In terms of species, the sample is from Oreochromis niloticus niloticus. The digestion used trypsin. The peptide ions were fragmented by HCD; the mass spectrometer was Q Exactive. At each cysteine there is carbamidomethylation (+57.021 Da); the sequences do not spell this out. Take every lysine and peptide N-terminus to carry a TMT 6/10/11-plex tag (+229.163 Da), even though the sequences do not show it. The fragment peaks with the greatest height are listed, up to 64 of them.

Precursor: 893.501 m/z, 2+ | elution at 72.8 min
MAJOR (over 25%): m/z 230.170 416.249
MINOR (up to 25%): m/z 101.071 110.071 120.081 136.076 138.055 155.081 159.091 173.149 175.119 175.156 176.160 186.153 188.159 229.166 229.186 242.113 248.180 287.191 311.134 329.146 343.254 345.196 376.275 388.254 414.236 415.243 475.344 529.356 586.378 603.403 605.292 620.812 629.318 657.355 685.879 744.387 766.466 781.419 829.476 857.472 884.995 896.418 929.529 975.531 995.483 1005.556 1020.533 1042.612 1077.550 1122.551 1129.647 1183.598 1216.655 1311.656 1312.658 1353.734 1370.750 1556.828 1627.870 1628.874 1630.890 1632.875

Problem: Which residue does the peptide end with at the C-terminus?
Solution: Lysine, i.e. K.

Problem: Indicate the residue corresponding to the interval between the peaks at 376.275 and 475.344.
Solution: The two peaks differ by 99.069; this matches valine (V), residue mass 99.068.

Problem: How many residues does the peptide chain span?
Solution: 11 residues in total.

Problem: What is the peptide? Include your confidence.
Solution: WPGSSLYYQVK
Confidence: 99%

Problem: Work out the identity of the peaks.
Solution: [(230.170, "intact tag"), (416.249, "b1+"), (376.275, "y1+"), (388.254, "a1+"), (1370.750, "y10+"), (766.466, "y4+"), (475.344, "y2+"), (136.076, "immonium Y"), (603.403, "y3+"), (929.529, "y5+"), (1020.533, "b7+"), (857.472, "b6+"), (242.113, "int PGS"), (685.879, "y10++"), (657.355, "b4+"), (744.387, "b5+"), (605.292, "int PGSSLY"), (159.091, "immonium W"), (155.081, "int PG"), (329.146, "int PGSS"), (101.071, "immonium Q"), (1129.647, "y7+"), (1312.658, "b9+ iso1"), (1183.598, "b8+"), (884.995, "precursor-NH3++"), (586.378, "y3-NH3+"), (1353.734, "y10-NH3+"), (1042.612, "y6+"), (829.476, "a6+"), (1311.656, "b9+")]

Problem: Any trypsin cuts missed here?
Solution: No missed sites.

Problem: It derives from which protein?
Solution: Delta(14)-sterol reductase LBR (LBR, I3JZS4), residues 16 to 26.

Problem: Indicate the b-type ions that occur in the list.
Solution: b1, b4, b5, b6, b7, b8 and b9.